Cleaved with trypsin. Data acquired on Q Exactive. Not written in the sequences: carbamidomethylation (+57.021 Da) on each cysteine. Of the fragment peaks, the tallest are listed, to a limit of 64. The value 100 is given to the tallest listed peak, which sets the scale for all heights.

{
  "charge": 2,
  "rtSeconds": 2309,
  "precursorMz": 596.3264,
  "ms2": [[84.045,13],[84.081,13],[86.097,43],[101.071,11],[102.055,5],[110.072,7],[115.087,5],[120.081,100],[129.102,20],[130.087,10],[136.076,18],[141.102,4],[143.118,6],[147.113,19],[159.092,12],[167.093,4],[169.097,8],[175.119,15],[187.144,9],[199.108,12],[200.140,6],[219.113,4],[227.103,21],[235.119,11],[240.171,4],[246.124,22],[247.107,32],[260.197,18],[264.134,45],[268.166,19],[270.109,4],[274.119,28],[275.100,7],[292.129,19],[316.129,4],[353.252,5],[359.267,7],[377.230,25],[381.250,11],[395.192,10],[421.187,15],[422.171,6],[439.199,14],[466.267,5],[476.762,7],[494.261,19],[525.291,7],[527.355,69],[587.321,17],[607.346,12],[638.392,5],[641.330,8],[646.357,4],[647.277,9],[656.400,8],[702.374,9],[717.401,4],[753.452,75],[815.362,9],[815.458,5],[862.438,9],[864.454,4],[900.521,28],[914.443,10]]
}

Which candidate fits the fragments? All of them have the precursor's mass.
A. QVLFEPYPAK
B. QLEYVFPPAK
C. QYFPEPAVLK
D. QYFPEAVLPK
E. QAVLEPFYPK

C (QYFPEPAVLK). How many b and y ions does each candidate match? 1 for A, 1 for B, 10 for C, 8 for D and 1 for E.

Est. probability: 99%
What each peak is: {"84.05": "Imm-E-H2O", "84.08": "Imm-K-NH3", "86.10": "Imm-L/I", "101.07": "a_1", "102.06": "Imm-E", "120.08": "Imm-F", "129.10": "y_1-H2O", "130.09": "y_1-NH3", "136.08": "Imm-Y", "141.10": "internal-PA-CO", "147.11": "y_1", "169.10": "internal-PA", "199.11": "internal-PE-CO", "227.10": "internal-PE", "260.20": "y_2", "264.13": "a_2", "268.17": "internal-PAV", "274.12": "b_2-H2O", "275.10": "b_2-NH3", "292.13": "b_2", "359.27": "y_3", "377.23": "y_7(2+)", "381.25": "internal-PAVL", "395.19": "internal-PEPA", "421.19": "b_3-H2O", "422.17": "b_3-NH3", "439.20": "b_3", "494.26": "internal-PEPAV", "527.36": "y_5", "587.32": "precursor-H2O(2+)", "607.35": "internal-PEPAVL", "638.39": "y_6-H2O", "656.40": "y_6", "753.45": "y_7", "900.52": "y_8", "914.44": "b_8-H2O"}